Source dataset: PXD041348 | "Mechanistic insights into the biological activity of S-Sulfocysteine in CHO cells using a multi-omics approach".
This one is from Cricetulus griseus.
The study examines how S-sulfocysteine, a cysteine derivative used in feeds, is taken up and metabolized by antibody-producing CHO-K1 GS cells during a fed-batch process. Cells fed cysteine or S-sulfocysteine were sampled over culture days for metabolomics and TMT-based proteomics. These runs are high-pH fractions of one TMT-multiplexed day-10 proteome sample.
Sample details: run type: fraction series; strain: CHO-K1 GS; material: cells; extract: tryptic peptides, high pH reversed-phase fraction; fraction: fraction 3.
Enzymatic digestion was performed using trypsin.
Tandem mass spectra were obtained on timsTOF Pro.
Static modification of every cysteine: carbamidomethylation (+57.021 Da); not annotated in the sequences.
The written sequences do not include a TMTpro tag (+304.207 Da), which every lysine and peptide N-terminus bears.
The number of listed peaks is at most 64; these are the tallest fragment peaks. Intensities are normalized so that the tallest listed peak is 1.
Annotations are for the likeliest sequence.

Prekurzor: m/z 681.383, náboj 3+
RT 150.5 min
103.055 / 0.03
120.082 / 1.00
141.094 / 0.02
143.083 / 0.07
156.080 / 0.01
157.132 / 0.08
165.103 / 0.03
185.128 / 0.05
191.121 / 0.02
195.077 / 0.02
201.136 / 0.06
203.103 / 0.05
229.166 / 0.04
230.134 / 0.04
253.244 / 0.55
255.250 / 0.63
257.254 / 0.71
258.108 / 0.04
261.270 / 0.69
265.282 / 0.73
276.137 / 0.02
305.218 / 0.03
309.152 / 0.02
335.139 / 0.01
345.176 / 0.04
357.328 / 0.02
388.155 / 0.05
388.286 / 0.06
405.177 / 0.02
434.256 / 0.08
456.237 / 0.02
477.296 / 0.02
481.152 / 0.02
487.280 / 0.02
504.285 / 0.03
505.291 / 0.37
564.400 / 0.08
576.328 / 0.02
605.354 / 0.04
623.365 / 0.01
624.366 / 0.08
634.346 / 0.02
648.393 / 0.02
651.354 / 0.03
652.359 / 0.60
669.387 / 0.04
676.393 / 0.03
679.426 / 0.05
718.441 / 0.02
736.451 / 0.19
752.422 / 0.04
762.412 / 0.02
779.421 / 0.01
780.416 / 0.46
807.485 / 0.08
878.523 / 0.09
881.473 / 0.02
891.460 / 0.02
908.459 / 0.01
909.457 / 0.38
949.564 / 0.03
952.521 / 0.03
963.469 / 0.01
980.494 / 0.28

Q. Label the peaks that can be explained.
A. F immonium at 120.082, int(AL-CO) at 157.132, int(AL) at 185.128, int(QE) at 258.108, int(FQE) at 405.177, b1 at 434.256, a2 at 477.296, b2-H2O at 487.280, b2 at 505.291, y2 at 564.400, int(GDK) at 605.354, a3 at 624.366, b3-H2O at 634.346, b3 at 652.359, int(AGDK) at 676.393, y3 at 679.426, y4-H2O at 718.441, y4 at 736.451, a4 at 752.422, b4-H2O at 762.412, b4 at 780.416, y5 at 807.485, y6 at 878.523, b5 at 909.457, y7 at 949.564, b6-NH3 at 963.469, b6 at 980.494

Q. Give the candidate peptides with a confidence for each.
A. EAFQEALAAAGDKL
Conf.: 99%

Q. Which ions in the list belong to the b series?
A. b1, b2, b3, b4, b5 and b6.

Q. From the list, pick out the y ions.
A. y2, y3, y4, y5, y6 and y7.

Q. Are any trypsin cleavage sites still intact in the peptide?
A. n = 1; after K13.